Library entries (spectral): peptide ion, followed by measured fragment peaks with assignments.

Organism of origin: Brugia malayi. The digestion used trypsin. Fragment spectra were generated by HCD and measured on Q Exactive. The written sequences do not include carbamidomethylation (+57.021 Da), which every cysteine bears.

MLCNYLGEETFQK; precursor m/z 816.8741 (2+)
[
101.071; 0.13 immonium Q
102.055; 0.10 immonium E
104.053; 0.32 immonium M
110.072; 0.07
116.017; 0.08
120.081; 0.52 immonium F
124.112; 0.06
129.066; 0.07
129.102; 0.30 y1-H2O
130.086; 0.14 y1-NH3
131.118; 0.08
133.043; 0.62 immonium C(cam)
136.076; 0.40 immonium Y
139.050; 0.09
141.066; 0.08
143.118; 0.04 int. LG-CO
144.011; 0.05
147.113; 0.16 y1
156.077; 0.05
159.076; 0.13 int. GE-CO
165.102; 0.10
167.082; 0.04
169.133; 0.06
171.113; 0.05 int. LG
172.115; 0.58
175.119; 0.06
184.072; 0.12
185.092; 0.06
187.071; 0.28 int. GE
192.102; 0.04
193.097; 0.04
195.076; 0.09
213.033; 0.04
213.087; 0.13 int. ET-H2O
217.137; 1.00 a2
221.128; 0.12 int. TF-CO
222.094; 0.05
226.118; 0.04
230.059; 0.27
231.097; 0.05 int. ET
233.092; 0.05
237.123; 0.22
239.150; 0.09
240.134; 0.13
241.082; 0.04 int. EE-H2O
245.131; 0.23 b2
246.156; 0.09
249.123; 0.06 int. TF
249.159; 0.06
250.118; 0.15 int. NY-CO
257.160; 0.18 y2-H2O
258.054; 0.19
258.145; 0.32 y2-NH3
259.092; 0.05 int. EE
259.108; 0.06
265.118; 0.05
274.121; 0.11 int. LC
275.080; 0.48 int. CN
275.171; 0.13 y2
276.134; 0.13 int. FQ
278.113; 0.07 int. NY
298.103; 0.05 int. GEE-H2O
300.155; 0.05 int. LGE
314.151; 0.08
316.114; 0.07 int. GEE
363.173; 0.04
387.203; 0.07
393.122; 0.13
399.150; 0.04
405.162; 0.20 b3
410.150; 0.08
421.117; 0.06
422.239; 0.15 y3
428.195; 0.05
438.143; 0.35 int. CNY
474.183; 0.08
502.178; 0.05 b4-NH3
506.207; 0.07
519.205; 0.06 b4
523.233; 0.04
523.287; 0.21 y4
551.228; 0.08 int. LCNY
634.316; 0.04 y5-H2O
637.247; 0.09
652.329; 0.13 y5
654.274; 0.05 a5
665.240; 0.09 b5-NH3
682.267; 0.14 b5
694.811; 0.12 y11^2+
751.349; 0.04 y12^2+
778.324; 0.04 b6-NH3
781.371; 0.11 y6
795.350; 0.05 b6
808.362; 0.09 p-NH3^2+
822.416; 0.04
838.393; 0.70 y7
951.477; 0.53 y8
1114.543; 0.19 y9
1228.584; 0.18 y10
1388.615; 0.15 y11
]
How sure: firm

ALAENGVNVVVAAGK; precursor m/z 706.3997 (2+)
[
101.071; 0.09
102.055; 0.17 immonium E
110.072; 0.28
112.087; 0.07
115.087; 0.09
120.081; 0.25
129.102; 0.51 y1-H2O
130.065; 0.11
130.086; 0.28 y1-NH3
132.081; 0.07
136.076; 0.39
141.066; 0.07
143.118; 0.06
147.113; 0.34 y1
155.081; 0.06
157.134; 1.00 a2
158.092; 0.09
159.092; 0.39
167.082; 0.07
169.097; 0.07
172.071; 0.06
173.092; 0.16
175.086; 0.06
175.119; 0.27
183.113; 0.06
185.128; 0.82 b2
186.124; 0.22 y2-H2O
195.076; 0.06
199.144; 0.06
201.087; 0.23
204.134; 0.39 y2
211.144; 0.08
212.103; 0.08
213.087; 0.07
214.118; 0.22
226.082; 0.09
226.118; 0.08
227.103; 0.06
234.124; 0.13
240.134; 0.06
244.092; 0.08
256.165; 0.21 b3
258.108; 0.07
260.197; 0.12
268.129; 0.13
270.180; 0.06 int. VVA
271.075; 0.15
271.140; 0.18 int. NGV
275.171; 0.29 y3
288.203; 0.07
313.187; 0.15 int. VNV
315.129; 0.07 int. AEN
316.132; 0.11
337.150; 0.12
341.231; 0.06
344.127; 0.08
345.213; 0.14
346.208; 0.45 y4
356.163; 0.10
359.240; 0.08
384.159; 0.07
384.272; 0.07
403.205; 0.06
445.276; 0.24 y5
456.256; 0.22
484.252; 0.06
539.246; 0.07 b6-NH3
544.345; 0.19 y6
575.280; 0.12
614.338; 0.09 y13^2+
614.395; 0.09
632.814; 0.06
643.414; 0.08 y7
647.304; 0.15
647.634; 0.09
654.354; 0.08
671.651; 0.65
671.985; 0.43
682.351; 0.22
743.441; 0.08
753.422; 0.06
757.455; 0.33 y8
762.301; 0.08
778.870; 0.07
781.418; 0.11
835.414; 0.09
856.524; 0.06 y9
858.465; 0.11
875.383; 0.11
909.478; 0.08
913.546; 0.23 y10
970.446; 0.23
973.494; 0.12
1010.526; 0.10
1027.589; 0.26 y11
1038.528; 0.18
1149.553; 0.09
1151.609; 0.07
1156.632; 0.12 y12
1227.670; 0.10 y13
]
How sure: firm

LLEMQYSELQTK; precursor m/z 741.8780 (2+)
[
101.071; 0.19 immonium Q
102.055; 0.12 immonium E
104.053; 0.14 immonium M
110.071; 0.27
120.081; 0.17
126.055; 0.03
129.066; 0.06
129.102; 0.22 y1-H2O
130.086; 0.17 y1-NH3
131.118; 0.04
136.075; 0.31 immonium Y
141.102; 0.04
147.113; 0.20 y1
149.074; 0.05
155.081; 0.03
167.081; 0.23
169.097; 0.05
171.076; 0.07
171.113; 0.04
175.119; 0.06
183.149; 0.07
185.092; 0.13
189.086; 0.07 int. SE-CO
195.087; 0.04
197.128; 0.09
199.071; 0.08 int. SE-H2O
199.107; 0.03
199.180; 1.00 a2
201.123; 0.05
211.144; 0.04
212.103; 0.08 int. QT-H2O
213.087; 0.06
215.084; 0.06
215.139; 0.11 int. LE-CO
217.081; 0.16 int. SE
225.123; 0.05 int. LE-H2O
227.175; 0.60 b2
230.113; 0.05 int. QT
230.149; 0.05 y2-H2O
233.093; 0.11 int. EM-CO
239.113; 0.06
242.149; 0.10 int. LQ
243.079; 0.14 int. EM-H2O
243.133; 0.16 int. LE
246.124; 0.04
246.180; 0.04
247.108; 0.07
248.160; 0.22 y2
249.159; 0.04
251.102; 0.03 int. YS
260.106; 0.17 int. MQ
261.090; 0.04 int. EM
263.138; 0.03
264.134; 0.03 int. QY-CO
275.102; 0.03
277.154; 0.03
284.160; 0.13
292.128; 0.04 int. QY
299.061; 0.03
302.171; 0.04
326.170; 0.23
330.165; 0.05 int. SEL
341.181; 0.03
344.124; 0.03
353.181; 0.04
356.217; 0.30 b3
358.207; 0.10 y3-H2O
359.192; 0.15 y3-NH3
362.134; 0.12 int. YSE-H2O
371.138; 0.20 int. EMQ-H2O
376.218; 0.11 y3
380.144; 0.04 int. YSE
389.149; 0.06 int. EMQ
411.259; 0.04
439.255; 0.04
473.164; 0.05
487.258; 0.04 b4
489.302; 0.17 y4
498.230; 0.03
502.233; 0.04 int. LEMQ
534.201; 0.04
615.317; 0.04 b5
618.347; 0.09 y5
680.330; 0.03
684.429; 0.06
705.376; 0.32 y6
732.416; 0.05
778.378; 0.03 b6
797.411; 0.03
798.415; 0.04
848.417; 0.14
868.439; 0.41 y7
919.455; 0.09
978.486; 0.03 y8-H2O
979.475; 0.11 y8-NH3
984.612; 0.04
996.499; 0.14 y8
1018.526; 0.05
1127.537; 0.21 y9
1256.581; 0.29 y10
]
How sure: firm

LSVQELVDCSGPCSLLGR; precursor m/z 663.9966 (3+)
[
100.051; 0.08
101.071; 0.23 immonium Q
102.055; 0.12 immonium E
110.071; 0.19
112.087; 0.10 immonium R-NH3
115.087; 0.25
116.017; 0.11
116.071; 0.10
120.081; 0.47
127.086; 0.28 int. GP-CO
129.066; 0.12
129.102; 0.19
130.086; 0.11
133.043; 0.43 immonium C(cam)
133.061; 0.28
136.075; 0.40
139.050; 0.08
141.102; 0.13
143.118; 0.08 int. LG-CO
147.112; 0.13
155.081; 0.13 int. GP
155.117; 0.09
157.060; 0.15
157.133; 0.08
158.092; 0.27 y1-NH3
159.112; 0.16 int. SV-CO
167.081; 0.15
169.097; 0.18 int. SV-H2O
171.112; 0.11 int. LG
172.107; 0.15
173.092; 0.07
173.128; 0.32 a2
175.119; 0.41 y1
183.113; 0.15 b2-H2O
183.149; 0.09
185.165; 0.19 int. LV-CO
187.107; 0.17 int. SV
197.128; 0.10
199.180; 0.11
201.123; 0.38 b2
211.107; 0.08
212.102; 0.08
213.159; 0.12 int. LV
215.102; 0.14 int. VD
215.113; 0.11 y2-NH3
215.139; 0.14 int. EL-CO
224.103; 0.09
225.122; 0.08 int. EL-H2O
228.134; 0.27 int. VQ
230.095; 0.20 int. PC-CO
230.113; 0.11 int. QE-CO
232.140; 0.66 y2
236.102; 0.08
240.097; 0.10 int. QE-H2O
241.081; 0.15
243.134; 0.20 int. EL
248.070; 0.18 int. CS
249.159; 0.10
254.076; 0.09
258.090; 0.23 int. PC
258.108; 0.32 int. QE
272.087; 0.08
276.064; 0.17 int. DC
282.180; 0.14 b3-H2O
297.155; 0.07 int. SVQ-H2O
308.159; 0.08
312.154; 0.08
315.112; 0.10 int. GPC
315.165; 0.11 int. SVQ
345.122; 0.11 int. PCS
345.224; 0.37 y3
353.181; 0.15 int. QEL-H2O
354.165; 0.14
357.176; 0.09 int. VQE
371.192; 0.25 int. QEL
401.714; 0.61 y7^2+
411.222; 0.09 b4-NH3
426.198; 0.18
428.250; 0.11 b4
430.226; 0.09 y8^2+
444.208; 0.11 int. SVQE
458.307; 0.30 y4
539.281; 0.30 b5-H2O
540.272; 0.09
545.339; 0.86 y5
553.758; 0.07 y10^2+
557.292; 0.24 b5
611.270; 0.09 y11^2+
638.347; 0.10
652.364; 0.12 b6-H2O
660.803; 0.07 y12^2+
670.377; 0.15 b6
705.368; 0.54 y6
751.432; 0.10 b7-H2O
769.444; 0.18 b7
802.421; 1.00 y7
859.443; 0.75 y8
884.466; 0.08 b8
946.477; 0.62 y9
1221.523; 0.07 y11
]
How sure: firm